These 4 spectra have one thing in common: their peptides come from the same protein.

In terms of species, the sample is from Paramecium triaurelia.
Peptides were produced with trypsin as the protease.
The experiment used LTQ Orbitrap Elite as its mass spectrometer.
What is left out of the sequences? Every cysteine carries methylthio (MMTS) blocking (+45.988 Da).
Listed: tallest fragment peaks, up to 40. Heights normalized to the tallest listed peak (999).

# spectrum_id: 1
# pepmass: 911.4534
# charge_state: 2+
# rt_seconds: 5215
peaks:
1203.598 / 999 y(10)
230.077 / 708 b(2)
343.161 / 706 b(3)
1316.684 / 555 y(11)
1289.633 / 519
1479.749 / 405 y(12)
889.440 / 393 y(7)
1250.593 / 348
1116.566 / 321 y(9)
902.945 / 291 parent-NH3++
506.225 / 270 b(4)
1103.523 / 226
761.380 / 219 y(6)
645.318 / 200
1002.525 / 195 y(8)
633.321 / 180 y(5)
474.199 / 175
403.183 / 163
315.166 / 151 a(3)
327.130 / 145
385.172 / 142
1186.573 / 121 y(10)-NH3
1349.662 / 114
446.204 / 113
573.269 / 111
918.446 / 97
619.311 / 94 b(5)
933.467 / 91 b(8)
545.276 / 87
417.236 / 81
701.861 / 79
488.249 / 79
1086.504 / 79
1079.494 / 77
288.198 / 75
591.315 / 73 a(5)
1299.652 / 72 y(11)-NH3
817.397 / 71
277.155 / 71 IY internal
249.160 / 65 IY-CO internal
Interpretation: DNIYLSNLQQSEELR
Confidence in the match: 0.99
Next best: none found

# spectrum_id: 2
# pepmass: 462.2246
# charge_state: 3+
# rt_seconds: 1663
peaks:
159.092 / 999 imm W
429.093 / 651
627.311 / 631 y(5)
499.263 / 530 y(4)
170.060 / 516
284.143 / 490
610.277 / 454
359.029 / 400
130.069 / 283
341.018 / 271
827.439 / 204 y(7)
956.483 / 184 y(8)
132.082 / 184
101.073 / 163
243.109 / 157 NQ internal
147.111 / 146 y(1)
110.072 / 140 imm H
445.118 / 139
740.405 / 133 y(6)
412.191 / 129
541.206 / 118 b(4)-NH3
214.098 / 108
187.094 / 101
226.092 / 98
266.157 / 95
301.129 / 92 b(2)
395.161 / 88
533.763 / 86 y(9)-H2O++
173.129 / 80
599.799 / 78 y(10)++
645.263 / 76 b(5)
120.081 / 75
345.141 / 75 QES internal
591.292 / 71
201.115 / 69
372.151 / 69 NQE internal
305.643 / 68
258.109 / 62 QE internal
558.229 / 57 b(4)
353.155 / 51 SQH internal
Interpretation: WNQESIQSQHK
Confidence in the match: 0.99
Next best: none found

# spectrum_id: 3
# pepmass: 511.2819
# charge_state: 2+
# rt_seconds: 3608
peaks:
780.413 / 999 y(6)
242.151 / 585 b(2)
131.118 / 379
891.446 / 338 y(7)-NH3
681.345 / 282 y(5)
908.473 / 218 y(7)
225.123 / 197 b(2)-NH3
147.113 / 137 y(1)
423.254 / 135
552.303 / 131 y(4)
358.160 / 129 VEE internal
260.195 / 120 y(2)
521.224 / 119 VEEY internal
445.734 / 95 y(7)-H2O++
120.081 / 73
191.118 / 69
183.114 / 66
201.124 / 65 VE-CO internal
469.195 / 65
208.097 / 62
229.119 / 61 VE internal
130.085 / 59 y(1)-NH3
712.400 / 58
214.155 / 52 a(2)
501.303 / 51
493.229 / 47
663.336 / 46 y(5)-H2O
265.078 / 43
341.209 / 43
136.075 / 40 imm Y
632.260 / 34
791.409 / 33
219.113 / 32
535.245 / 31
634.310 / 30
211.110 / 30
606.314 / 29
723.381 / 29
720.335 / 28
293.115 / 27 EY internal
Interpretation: LQVEEYIK
Confidence in the match: 0.99
Next best: none found

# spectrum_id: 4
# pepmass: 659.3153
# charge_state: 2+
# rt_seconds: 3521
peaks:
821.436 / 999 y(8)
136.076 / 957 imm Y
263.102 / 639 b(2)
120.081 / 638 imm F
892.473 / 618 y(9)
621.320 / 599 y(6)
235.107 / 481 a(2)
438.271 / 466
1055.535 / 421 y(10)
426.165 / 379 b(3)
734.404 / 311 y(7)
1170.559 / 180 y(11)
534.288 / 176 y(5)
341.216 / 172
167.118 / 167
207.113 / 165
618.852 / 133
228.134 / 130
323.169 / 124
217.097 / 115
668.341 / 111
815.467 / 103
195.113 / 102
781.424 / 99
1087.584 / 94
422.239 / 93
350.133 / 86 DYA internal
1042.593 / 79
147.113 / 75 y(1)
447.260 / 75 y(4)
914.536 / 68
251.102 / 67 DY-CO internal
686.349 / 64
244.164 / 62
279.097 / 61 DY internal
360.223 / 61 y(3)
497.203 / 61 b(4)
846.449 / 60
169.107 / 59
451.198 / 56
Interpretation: FDYASLSSSNVK
Confidence in the match: 0.90
Next best: none found

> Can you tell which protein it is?
Uncharacterized protein (POCTA_138.1.T1070186, A0A8S1WZQ4, Paramecium octaurelia).